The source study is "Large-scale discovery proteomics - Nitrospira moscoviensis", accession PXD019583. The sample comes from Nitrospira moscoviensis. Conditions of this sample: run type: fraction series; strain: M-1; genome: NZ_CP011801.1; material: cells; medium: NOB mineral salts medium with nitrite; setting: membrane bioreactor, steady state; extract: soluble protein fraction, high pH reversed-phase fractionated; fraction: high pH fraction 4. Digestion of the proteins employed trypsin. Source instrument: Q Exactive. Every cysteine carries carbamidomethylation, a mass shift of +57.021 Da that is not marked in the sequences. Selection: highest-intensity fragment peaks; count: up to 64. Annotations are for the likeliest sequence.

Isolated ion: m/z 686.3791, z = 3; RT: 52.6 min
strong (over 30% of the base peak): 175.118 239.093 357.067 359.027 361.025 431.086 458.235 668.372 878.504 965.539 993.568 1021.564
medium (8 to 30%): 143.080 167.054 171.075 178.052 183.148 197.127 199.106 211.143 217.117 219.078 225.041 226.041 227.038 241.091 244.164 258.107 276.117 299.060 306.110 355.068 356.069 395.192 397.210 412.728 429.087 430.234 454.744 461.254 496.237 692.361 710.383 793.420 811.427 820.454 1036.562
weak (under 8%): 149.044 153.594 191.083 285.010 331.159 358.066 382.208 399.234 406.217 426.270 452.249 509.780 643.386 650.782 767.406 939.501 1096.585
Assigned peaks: 217.12 is y2 +TP, 1036.56 is y10, 399.23 is b3 +LER, 710.38 is b6 +PVD, 811.43 is b7 +T, 406.22 is b7^2, 454.74 is b8^2 +P, 1021.56 is b9 +L, 199.11 is y2-H2O, 426.27 is y4-H2O, 412.73 is y8-H2O^2, 461.25 is y9-H2O^2, 509.78 is y10-H2O^2, 382.21 is b3-NH3, 793.42 is b7-H2O, 397.21 is b7-H2O^2, 993.57 is a9, 395.19 is internal PPAE, 496.24 is internal PPAET
Top hit: LERPVDTPLPPAETPVKTP - highly likely, 90%
Modifications: none | Calculated monoisotopic mass: 2056.1205 Da | Share of listed intensity explained: 23% | Bond coverage: 6 of 18 | Protein's organism: Nitrospira moscoviensis | Measured neutral mass: 2056.115 Da | Order not fixed by the main ion series: L1-R3, P4-D6, P10-K17, T18-P19
Probable second peptide in the scan: STSMSPLPIPADR/2 at m/z 686.35, with 175.12 is y1, 276.12 is b3, 458.24 is y4, 668.37 is y6, 878.50 is y8, 965.54 is y9